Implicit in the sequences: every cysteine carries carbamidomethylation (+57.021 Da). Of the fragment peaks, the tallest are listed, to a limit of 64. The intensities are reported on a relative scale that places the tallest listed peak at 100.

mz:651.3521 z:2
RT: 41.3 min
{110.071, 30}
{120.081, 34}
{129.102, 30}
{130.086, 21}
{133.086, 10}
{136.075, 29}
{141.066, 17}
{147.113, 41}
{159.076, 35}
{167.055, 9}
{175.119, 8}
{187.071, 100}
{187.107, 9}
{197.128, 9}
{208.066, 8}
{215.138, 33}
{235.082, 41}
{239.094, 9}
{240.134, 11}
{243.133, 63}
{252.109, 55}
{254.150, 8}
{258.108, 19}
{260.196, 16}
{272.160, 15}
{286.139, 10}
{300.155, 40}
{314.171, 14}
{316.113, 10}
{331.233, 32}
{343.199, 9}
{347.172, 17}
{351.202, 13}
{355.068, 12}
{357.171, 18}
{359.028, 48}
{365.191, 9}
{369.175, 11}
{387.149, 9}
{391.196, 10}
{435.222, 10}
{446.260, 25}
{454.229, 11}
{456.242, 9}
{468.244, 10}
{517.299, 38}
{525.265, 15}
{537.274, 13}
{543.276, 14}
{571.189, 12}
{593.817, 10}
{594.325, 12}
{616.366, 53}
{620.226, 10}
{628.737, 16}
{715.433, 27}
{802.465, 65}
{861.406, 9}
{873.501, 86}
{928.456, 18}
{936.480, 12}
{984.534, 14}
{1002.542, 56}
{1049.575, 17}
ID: GEIEASVVADAIK, probability 99%
Elemental formula: C56H96N14O21 | Matched intensity: 57% | Residues the ladder does not order: G1-E2
Ions assigned:
187.07	b(2)
873.50	y(9)
802.47	y(8)
243.13	internal-EI
1002.54	y(10)
616.37	y(6)
147.11	y(1)
300.16	b(3)
517.30	y(5)
159.08	a(2)
215.14	internal-EI-CO
331.23	y(3)
129.10	y(1)-H2O
715.43	y(7)
446.26	y(4)
130.09	y(1)-NH3
258.11	internal-ADA
260.20	y(2)
272.16	a(3)
314.17	internal-IEA
984.53	y(10)-H2O
286.14	internal-VAD
187.11	internal-SV

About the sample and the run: The proteins underwent trypsin digestion. The spectra come from Q Exactive, and fragmentation was by HCD.